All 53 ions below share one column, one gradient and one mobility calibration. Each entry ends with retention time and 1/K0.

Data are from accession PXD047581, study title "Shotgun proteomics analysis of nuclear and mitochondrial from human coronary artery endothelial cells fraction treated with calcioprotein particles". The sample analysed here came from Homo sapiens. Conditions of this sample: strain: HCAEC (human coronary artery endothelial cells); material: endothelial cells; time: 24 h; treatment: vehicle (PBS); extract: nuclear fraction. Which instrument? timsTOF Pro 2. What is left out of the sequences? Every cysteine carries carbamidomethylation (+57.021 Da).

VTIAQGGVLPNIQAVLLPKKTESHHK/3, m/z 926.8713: 36.5 min, 1/K0 1.029
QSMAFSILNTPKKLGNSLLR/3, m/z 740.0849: 40.2 min, 1/K0 0.979
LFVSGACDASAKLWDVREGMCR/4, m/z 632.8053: 35.2 min, 1/K0 0.885
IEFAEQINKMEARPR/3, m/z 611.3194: 22.6 min, 1/K0 0.882
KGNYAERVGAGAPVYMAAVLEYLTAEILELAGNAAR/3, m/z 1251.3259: 54.6 min, 1/K0 1.133
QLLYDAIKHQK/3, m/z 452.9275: 14.7 min, 1/K0 0.750
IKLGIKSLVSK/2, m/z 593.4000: 19.9 min, 1/K0 0.940
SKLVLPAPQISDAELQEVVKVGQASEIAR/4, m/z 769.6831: 45.4 min, 1/K0 0.997
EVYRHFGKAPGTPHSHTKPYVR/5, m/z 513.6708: 8.9 min, 1/K0 0.865
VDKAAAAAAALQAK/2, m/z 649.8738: 13.0 min, 1/K0 0.963
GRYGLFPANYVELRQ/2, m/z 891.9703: 34.7 min, 1/K0 1.090
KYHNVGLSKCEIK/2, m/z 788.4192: 8.1 min, 1/K0 1.047
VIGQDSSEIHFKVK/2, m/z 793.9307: 17.4 min, 1/K0 1.065
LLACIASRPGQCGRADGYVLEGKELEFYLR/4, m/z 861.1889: 40.2 min, 1/K0 1.069
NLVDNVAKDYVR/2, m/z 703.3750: 25.3 min, 1/K0 1.044
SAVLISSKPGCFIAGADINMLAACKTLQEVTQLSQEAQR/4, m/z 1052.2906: 50.8 min, 1/K0 1.253
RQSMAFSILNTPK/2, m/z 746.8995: 27.1 min, 1/K0 1.073
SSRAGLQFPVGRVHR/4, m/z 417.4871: 13.6 min, 1/K0 0.772
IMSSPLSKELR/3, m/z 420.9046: 19.0 min, 1/K0 0.798
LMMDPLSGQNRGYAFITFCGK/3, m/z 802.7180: 44.2 min, 1/K0 0.937
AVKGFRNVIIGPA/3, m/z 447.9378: 23.5 min, 1/K0 0.723
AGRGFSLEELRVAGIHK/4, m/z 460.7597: 25.4 min, 1/K0 0.760
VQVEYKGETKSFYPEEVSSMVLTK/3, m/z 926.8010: 34.5 min, 1/K0 1.030
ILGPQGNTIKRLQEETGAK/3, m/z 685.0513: 21.6 min, 1/K0 0.932
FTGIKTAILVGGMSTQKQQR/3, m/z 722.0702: 25.9 min, 1/K0 1.020
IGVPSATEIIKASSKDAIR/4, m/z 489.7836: 31.6 min, 1/K0 0.823
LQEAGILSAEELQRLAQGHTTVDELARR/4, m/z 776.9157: 40.2 min, 1/K0 1.007
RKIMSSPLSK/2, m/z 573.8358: 8.7 min, 1/K0 0.912
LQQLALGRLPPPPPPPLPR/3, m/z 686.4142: 40.2 min, 1/K0 0.856
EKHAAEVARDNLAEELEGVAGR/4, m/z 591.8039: 26.8 min, 1/K0 0.889
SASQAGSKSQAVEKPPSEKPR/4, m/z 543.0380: 7.3 min, 1/K0 0.859
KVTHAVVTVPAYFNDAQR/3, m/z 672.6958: 23.2 min, 1/K0 0.863
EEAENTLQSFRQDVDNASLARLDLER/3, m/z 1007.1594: 41.3 min, 1/K0 1.185
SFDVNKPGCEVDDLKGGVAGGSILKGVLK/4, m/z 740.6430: 37.5 min, 1/K0 0.989
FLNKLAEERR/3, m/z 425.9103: 10.3 min, 1/K0 0.742
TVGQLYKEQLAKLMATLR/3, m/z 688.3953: 43.8 min, 1/K0 0.973
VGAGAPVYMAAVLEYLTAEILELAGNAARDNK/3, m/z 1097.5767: 54.6 min, 1/K0 1.267
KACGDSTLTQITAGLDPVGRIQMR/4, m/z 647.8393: 39.4 min, 1/K0 0.893
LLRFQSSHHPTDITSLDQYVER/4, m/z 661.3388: 30.2 min, 1/K0 0.837
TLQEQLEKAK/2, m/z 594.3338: 11.7 min, 1/K0 0.940
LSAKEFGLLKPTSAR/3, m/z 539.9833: 22.0 min, 1/K0 0.883
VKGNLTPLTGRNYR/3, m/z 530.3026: 11.5 min, 1/K0 0.837
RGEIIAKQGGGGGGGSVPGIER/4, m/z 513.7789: 13.8 min, 1/K0 0.883
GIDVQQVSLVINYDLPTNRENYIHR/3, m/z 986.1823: 42.5 min, 1/K0 1.073
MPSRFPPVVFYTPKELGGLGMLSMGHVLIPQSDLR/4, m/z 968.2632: 50.7 min, 1/K0 1.211
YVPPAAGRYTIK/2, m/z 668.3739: 15.7 min, 1/K0 1.004
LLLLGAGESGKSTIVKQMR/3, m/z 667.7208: 26.9 min, 1/K0 0.978
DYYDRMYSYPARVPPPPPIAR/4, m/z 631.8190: 33.6 min, 1/K0 0.932
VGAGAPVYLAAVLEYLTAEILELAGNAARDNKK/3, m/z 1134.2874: 54.6 min, 1/K0 1.219
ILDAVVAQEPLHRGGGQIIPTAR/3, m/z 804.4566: 32.0 min, 1/K0 1.020
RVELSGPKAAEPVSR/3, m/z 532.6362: 11.5 min, 1/K0 0.859
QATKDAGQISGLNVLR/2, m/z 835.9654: 23.0 min, 1/K0 1.080
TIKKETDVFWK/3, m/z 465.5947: 15.3 min, 1/K0 0.791